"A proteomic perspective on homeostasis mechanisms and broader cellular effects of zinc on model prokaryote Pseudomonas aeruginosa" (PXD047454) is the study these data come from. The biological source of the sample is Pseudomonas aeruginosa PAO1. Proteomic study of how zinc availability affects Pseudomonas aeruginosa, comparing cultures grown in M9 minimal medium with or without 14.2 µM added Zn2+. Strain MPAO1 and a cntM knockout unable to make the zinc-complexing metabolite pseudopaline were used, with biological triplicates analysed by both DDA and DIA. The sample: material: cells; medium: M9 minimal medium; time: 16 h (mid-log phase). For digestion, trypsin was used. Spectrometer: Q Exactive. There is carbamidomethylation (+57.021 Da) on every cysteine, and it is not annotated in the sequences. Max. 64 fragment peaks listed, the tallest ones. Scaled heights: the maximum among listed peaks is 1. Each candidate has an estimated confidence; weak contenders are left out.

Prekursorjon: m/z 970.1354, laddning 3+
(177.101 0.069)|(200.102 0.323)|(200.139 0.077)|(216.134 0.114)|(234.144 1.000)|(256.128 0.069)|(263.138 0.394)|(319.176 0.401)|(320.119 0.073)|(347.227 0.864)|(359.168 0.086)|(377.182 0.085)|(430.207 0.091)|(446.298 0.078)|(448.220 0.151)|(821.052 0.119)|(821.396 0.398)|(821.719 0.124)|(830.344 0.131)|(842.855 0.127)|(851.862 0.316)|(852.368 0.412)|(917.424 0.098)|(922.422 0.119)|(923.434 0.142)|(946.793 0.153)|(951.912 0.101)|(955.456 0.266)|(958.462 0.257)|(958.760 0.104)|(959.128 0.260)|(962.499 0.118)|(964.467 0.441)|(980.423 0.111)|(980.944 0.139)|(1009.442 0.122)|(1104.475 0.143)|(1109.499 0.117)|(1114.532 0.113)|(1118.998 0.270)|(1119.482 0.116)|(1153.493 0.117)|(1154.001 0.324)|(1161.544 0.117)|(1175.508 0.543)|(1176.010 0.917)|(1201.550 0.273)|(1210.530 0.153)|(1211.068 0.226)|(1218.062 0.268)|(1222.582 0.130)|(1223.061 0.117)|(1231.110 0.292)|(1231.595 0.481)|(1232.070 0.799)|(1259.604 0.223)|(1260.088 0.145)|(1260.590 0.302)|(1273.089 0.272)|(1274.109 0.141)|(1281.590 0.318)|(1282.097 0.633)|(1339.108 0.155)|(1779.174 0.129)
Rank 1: AAGFTPLAHGSQPWQDGTVFENLVLSK + a calcium ion in place of two protons (+37.947 Da) (site open)
ID confidence: 40%
Alternative assignments: none close
Observed mass: 2907.384 Da
Ion assignments: b3 200.102 | y2-H2O 216.134 | y2 234.144 | y3 347.227 | internal AGFT 377.182 | b5-H2O 430.207 | y4 446.298 | b5 448.220 | b16-H2O++ 842.855 | b16++ 851.862 | b16++ 13C 852.368 | prec-NH3+++ 964.467 | b19++ 980.423 | b21-H2O++ 1109.499 | b22++ 1175.508 | b22++ 13C 1176.010 | y22-NH3++ 1222.582 | b23-H2O++ 1223.061 | y22++ 1231.110 | b23++ 1232.070 | b24-NH3++ 1273.089 | b24++ 1281.590 | b24++ 13C 1282.097